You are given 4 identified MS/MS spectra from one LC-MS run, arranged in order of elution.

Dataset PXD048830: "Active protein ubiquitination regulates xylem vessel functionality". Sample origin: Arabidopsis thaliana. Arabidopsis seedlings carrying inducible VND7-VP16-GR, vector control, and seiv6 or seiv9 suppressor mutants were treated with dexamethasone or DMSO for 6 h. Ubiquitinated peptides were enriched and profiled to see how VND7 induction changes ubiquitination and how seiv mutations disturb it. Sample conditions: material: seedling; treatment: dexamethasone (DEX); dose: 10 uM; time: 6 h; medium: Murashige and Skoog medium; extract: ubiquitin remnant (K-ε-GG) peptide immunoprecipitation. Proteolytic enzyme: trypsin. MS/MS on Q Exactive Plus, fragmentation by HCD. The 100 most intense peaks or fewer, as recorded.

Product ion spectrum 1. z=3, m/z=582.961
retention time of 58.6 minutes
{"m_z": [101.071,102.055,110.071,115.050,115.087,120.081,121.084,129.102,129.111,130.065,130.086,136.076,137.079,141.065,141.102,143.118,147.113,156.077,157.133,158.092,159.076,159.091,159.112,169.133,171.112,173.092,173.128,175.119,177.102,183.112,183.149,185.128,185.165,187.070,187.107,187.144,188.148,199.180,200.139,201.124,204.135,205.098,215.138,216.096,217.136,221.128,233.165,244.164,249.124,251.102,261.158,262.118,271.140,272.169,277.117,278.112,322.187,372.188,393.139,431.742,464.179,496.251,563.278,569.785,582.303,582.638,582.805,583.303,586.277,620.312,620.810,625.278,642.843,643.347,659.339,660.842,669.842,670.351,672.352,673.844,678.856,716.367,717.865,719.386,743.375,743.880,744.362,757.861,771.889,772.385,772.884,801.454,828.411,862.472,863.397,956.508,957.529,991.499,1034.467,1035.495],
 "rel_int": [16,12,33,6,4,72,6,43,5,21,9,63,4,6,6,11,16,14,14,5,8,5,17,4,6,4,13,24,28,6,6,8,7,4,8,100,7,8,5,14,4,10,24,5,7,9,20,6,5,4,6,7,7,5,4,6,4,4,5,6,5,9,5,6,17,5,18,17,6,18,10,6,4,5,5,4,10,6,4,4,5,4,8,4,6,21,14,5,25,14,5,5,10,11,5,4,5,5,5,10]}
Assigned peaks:
120.08 immonium F
177.10 a2+
771.89 y12++
175.12 y1+
620.31 y9++
772.39 y12++ 13C
102.06 immonium E
669.84 y10++
620.81 y9++ 13C
205.10 b2+
496.25 y7++
262.12 b3+
743.38 y11++
121.08 immonium F 13C
569.79 y8++
158.09 y1-NH3+
991.50 y7+
772.88 y12++ 13C2
863.40 y6+
660.84 y10-H2O++
Rank 1: GFGFVTFKDEK(+114.04)AMR
Probability correct: 95%
Other candidates: GFGFVTFK(+114.04)DEKAMR 5%

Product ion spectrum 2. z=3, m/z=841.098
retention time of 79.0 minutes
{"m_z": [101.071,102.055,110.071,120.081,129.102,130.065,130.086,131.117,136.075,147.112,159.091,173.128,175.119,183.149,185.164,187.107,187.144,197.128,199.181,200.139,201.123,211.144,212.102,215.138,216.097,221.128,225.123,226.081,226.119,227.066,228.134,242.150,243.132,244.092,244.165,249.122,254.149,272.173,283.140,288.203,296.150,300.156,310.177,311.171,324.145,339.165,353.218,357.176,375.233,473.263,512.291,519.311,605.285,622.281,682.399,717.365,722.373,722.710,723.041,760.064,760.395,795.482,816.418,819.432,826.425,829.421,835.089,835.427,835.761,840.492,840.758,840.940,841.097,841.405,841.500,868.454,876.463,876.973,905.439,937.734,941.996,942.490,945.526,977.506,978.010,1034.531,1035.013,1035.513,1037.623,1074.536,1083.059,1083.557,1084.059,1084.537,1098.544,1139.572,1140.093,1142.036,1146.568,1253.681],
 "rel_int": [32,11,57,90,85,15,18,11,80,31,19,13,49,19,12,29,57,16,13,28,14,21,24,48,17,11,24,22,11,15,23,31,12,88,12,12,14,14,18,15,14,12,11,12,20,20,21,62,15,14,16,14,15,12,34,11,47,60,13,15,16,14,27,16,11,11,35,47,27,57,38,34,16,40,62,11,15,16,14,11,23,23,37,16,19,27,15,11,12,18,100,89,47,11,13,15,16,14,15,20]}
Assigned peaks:
1083.06 y19++
1083.56 y19++ 13C
244.09 b2+
357.18 b3+
722.71 y19+++ 13C
110.07 immonium H
175.12 y1+
722.37 y19+++
835.43 precursor-H2O+++ 13C
1084.06 y19++ 13C2
835.09 precursor-H2O+++
682.40 y6+
101.07 a1+
835.76 precursor-H2O+++ 13C2
1034.53 y18++
942.00 y16++
942.49 y16++ 13C
226.08 b2-H2O+
1253.68 y10+
339.17 b3-H2O+
978.01 y17++ 13C
1074.54 y19-NH3++
283.14 int. PNA
216.10 a2+
977.51 y17++
760.40 y20+++ 13C
841.10 precursor+++
512.29 y4+
876.46 y15++
375.23 y3+
760.06 y20+++
288.20 y2+
227.07 b2-NH3+
519.31 y8++
795.48 y7+
723.04 y19+++ 13C2
622.28 b6-NH3+
1037.62 y8+
102.06 immonium E
Rank 1: QDLPNAMNAAEITDK(+114.04)LGLHSLR
Probability correct: 99%

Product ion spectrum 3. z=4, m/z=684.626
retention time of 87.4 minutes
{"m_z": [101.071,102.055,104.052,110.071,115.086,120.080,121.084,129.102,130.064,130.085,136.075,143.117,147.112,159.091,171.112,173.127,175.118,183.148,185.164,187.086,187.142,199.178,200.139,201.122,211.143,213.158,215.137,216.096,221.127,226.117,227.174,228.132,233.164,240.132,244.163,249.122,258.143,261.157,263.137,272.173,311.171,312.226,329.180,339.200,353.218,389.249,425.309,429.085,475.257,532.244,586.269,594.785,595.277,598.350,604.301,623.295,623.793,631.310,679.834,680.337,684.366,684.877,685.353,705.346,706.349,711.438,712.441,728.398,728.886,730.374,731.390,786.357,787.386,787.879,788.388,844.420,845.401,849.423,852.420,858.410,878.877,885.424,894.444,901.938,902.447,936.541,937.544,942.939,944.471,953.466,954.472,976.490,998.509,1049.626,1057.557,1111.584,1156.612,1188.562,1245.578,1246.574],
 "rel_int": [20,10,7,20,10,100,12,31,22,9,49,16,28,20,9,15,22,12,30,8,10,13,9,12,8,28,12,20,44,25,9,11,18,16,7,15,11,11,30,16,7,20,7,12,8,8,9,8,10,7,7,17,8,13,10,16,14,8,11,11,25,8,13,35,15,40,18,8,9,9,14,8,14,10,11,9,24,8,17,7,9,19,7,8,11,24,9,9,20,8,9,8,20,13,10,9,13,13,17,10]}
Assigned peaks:
711.44 b6+
129.10 y1-H2O+
147.11 y1+
845.40 y6-NH3+
936.54 b8+
101.07 immonium Q
712.44 b6+ 13C
1245.58 y10+
594.79 y9++
623.30 y10++
787.39 y13++
731.39 y5+
623.79 y10++ 13C
1049.63 b9+
598.35 b5+
1188.56 y9+
680.34 y11++ 13C
679.83 y11++
1246.57 y10+ 13C
937.54 b8+ 13C
844.42 y6-H2O+
130.09 y1-NH3+
389.25 y2+
976.49 y7+
353.22 b3-NH3+
104.05 immonium M
586.27 y9-NH3++
Rank 1: KLQDILPQIISQLGPDNMDNLK(+114.04)K
Probability correct: 98%

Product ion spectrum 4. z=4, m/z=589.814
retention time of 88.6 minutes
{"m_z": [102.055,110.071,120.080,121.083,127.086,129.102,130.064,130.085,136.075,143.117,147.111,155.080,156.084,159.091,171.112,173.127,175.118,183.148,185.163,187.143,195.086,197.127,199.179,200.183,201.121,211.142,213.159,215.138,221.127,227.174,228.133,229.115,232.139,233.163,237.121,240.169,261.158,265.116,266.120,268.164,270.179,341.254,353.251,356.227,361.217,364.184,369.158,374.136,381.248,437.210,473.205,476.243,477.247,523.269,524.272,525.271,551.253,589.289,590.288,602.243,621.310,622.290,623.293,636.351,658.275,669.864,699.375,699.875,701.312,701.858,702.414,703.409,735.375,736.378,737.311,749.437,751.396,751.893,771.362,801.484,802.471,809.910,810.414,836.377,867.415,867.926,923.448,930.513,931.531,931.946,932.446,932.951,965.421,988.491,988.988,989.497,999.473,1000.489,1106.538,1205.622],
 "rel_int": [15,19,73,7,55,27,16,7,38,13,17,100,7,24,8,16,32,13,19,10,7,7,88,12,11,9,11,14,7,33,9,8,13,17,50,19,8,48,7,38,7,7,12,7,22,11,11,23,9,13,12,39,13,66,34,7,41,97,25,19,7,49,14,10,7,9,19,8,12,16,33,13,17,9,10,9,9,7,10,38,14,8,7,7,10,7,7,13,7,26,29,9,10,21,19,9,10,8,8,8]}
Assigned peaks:
155.08 b2+
120.08 immonium F
127.09 a2+
622.29 y5+
551.25 y4+
268.16 b3+
136.08 immonium Y
175.12 y1+
932.45 y14++ 13C
931.95 y14++
988.49 y15++
110.07 immonium H
988.99 y15++ 13C
240.17 a3+
735.38 y6+
102.06 immonium E
623.29 y5+ 13C
437.21 y3+
353.25 a4+
867.42 y13++
381.25 b4+
736.38 y6+ 13C
989.50 y15++ 13C2
932.95 y14++ 13C2
1106.54 y8+
1205.62 y9+
809.91 y12++
923.45 y14-NH3++
156.08 b2+ 13C
121.08 immonium F 13C
810.41 y12++ 13C
Rank 1: GPILLEDYHLVEK(+114.04)LANFDR
Probability correct: 99%